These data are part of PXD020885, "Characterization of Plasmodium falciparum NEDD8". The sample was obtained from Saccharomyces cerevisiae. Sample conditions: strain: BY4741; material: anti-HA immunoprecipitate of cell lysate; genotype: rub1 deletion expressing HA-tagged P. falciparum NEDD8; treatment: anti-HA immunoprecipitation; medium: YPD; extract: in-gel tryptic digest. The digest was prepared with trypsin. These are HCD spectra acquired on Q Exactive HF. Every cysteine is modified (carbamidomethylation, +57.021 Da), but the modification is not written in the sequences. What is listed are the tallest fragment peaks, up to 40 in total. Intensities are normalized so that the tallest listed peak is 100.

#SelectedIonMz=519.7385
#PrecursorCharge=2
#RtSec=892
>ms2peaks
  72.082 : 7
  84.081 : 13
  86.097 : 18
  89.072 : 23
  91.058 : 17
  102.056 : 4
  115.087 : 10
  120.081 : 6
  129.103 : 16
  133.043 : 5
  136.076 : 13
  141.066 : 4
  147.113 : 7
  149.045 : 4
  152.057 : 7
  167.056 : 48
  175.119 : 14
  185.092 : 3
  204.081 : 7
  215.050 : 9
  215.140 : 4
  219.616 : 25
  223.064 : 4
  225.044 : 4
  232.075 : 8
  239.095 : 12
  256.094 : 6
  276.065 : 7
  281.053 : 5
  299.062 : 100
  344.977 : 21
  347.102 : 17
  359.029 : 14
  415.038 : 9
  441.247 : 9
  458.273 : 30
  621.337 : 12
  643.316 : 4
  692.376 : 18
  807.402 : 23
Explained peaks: 175.119 y1 +R | 458.273 y4 +PSV | 621.337 y5 +Y | 692.376 y6 +A | 807.402 y7 +D | 232.075 b2 +AC | 347.102 b3 +D | 441.247 y4-NH3 | 204.081 a2 | 72.082 Imm-V | 133.043 Imm-C(cam) | 136.076 Imm-Y
Putative peptide: ACDAYPSVR, 0.99
Modifications: only the fixed ones; Elemental formula: C43H67N13O15S; Theoretical neutral mass: 1037.4600 Da; Error: +2.3 ppm; Share of listed intensity explained: 29%; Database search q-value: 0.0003; Protein: F-box protein DAS1 (DAS1, P47005); Protein positions: 467-475; Residues the ladder does not order: A1-C2, P6-V8